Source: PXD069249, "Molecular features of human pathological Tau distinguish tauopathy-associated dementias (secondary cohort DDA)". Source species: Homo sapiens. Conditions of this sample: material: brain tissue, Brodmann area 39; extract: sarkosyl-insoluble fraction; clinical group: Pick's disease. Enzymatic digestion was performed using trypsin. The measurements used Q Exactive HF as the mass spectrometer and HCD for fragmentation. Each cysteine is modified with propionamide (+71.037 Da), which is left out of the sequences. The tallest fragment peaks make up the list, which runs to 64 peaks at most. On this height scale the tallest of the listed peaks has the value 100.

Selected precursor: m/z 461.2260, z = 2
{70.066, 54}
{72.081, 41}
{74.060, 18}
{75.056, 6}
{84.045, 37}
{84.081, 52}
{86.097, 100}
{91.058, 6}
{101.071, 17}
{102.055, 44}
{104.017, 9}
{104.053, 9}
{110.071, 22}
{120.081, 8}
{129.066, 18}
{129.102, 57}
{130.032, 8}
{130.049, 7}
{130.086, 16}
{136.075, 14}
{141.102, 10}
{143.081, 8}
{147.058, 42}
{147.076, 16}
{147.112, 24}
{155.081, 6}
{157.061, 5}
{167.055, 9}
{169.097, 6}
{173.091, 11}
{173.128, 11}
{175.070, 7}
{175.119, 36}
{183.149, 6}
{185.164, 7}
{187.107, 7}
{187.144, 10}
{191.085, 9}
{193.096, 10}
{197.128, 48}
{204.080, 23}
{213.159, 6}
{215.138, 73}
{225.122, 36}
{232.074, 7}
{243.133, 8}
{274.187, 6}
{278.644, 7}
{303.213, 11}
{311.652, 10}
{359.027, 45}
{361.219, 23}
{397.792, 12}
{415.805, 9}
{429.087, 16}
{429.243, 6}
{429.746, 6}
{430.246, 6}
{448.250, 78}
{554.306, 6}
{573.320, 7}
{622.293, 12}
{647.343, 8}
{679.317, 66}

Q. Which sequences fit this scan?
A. ELGCSSVR, probability 99%

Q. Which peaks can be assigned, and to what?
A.
72.081,immonium V
84.045,immonium E-H2O
86.097,immonium L/I
102.055,a1
147.076,int SS-CO
157.061,int SS-H2O
169.097,int SV-H2O
175.070,int SS
175.119,y1
187.107,int SV
204.080,int GC-CO
215.138,a2
225.122,b2-H2O
232.074,int GC
243.133,b2
274.187,y2
311.652,y5²⁺
361.219,y3
448.250,y4
622.293,y5
679.317,y6